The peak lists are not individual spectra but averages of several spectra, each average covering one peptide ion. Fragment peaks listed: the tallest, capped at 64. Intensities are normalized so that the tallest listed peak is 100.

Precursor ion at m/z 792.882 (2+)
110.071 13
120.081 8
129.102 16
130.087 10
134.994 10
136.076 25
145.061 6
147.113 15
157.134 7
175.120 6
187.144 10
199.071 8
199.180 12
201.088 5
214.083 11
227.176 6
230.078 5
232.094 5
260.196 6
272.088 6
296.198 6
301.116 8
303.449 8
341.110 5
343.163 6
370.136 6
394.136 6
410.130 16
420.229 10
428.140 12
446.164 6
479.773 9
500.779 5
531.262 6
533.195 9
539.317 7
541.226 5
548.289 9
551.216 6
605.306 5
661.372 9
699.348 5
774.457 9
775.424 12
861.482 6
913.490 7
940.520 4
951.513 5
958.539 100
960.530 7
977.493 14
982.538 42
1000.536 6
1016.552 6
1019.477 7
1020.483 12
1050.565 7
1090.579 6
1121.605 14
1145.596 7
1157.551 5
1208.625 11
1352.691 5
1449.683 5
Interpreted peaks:
y1-H2O: 129.102
y1-NH3: 130.087
Y immonium: 136.076
internal-SG: 145.061
y1: 147.113
internal-LL-CO: 199.180
internal-SGS-H2O: 214.083
internal-LL: 227.176
internal-SGS: 232.094
y2: 260.196
b3-H2O: 272.088
y3: 420.229
y8^2: 479.773
y4-NH3: 531.262
internal-PSLLQ: 539.317
y4: 548.289
y5: 661.372
internal-PSLLQC[Carbamidomethyl]: 699.348
y6: 774.457
y7: 861.482
y8-H2O: 940.520
y8: 958.539
b10-H2O: 1019.477
y9: 1121.605
y10: 1208.625
y12: 1352.691
Best hit: [Carboxymethyl]-SSGSSYPSLLQC[Carbamidomethyl]LK
Conf.: 0.99
Calculated mass: 1583.7501 Da

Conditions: The sample was prepared from Escherichia coli. The peptide ions were fragmented by HCD.